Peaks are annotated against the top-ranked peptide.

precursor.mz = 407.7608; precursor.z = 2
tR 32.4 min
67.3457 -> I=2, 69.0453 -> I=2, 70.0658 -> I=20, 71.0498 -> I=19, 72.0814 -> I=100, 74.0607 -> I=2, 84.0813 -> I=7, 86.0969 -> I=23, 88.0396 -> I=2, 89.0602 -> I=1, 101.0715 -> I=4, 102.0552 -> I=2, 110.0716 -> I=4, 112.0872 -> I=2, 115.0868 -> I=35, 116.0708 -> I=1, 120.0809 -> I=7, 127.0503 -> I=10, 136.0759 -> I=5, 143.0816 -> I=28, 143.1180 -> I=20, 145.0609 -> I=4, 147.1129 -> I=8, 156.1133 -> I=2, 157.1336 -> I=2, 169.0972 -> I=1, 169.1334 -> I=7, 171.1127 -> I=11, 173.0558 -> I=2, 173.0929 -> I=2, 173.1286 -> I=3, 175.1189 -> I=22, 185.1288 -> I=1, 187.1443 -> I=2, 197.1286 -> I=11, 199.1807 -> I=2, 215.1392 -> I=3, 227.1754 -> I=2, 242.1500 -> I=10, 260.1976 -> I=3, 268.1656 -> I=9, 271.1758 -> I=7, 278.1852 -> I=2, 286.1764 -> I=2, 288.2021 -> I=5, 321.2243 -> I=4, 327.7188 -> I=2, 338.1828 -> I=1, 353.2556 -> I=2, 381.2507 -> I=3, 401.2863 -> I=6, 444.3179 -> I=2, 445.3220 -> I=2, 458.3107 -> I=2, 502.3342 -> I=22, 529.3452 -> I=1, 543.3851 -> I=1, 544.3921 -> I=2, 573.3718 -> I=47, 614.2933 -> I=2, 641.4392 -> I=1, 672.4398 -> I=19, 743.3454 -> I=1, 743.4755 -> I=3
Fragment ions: 72.0814 (imm(V)); 74.0607 (imm(T)); 86.0969 (imm(L/I)); 112.0872 (imm(R-NH3)); 115.0868 (a2); 143.0816 (b2); 143.1180 (AV-CO internal); 171.1127 (AV internal); 173.0929 (AT internal); 175.1189 (y1); 187.1443 (TL-CO internal); 197.1286 (TL-H2O internal); 199.1807 (LL-CO internal); 215.1392 (TL internal); 227.1754 (LL internal); 242.1500 (b3); 268.1656 (ATL-H2O internal); 271.1758 (y2-NH3); 278.1852 (y5-H2O++); 286.1764 (ATL internal); 288.2021 (y2); 327.7188 (y6-H2O++); 401.2863 (y3); 502.3342 (y4); 573.3718 (y5); 672.4398 (y6); 743.4755 (y7)
Assignment: AAVATLLR, 99%
Modified residues: none
Elemental formula: C36H67N11O10
Calculated mass: 813.5072 Da
Precursor mass error: -0.2 ppm
Share of listed intensity explained: 74%
Bond coverage: 7 of 7

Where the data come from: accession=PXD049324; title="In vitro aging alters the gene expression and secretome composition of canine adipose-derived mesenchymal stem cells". The material is from Canis lupus familiaris. Recorded for this sample: strain: adipose-derived mesenchymal stem cells; material: secretome (conditioned culture medium); health: healthy donor; medium: serum-free DMEM low glucose, 48 h; extract: TCA/deoxycholate protein precipitation, trypsin digest. enzyme=trypsin. Instrument = Q Exactive Plus.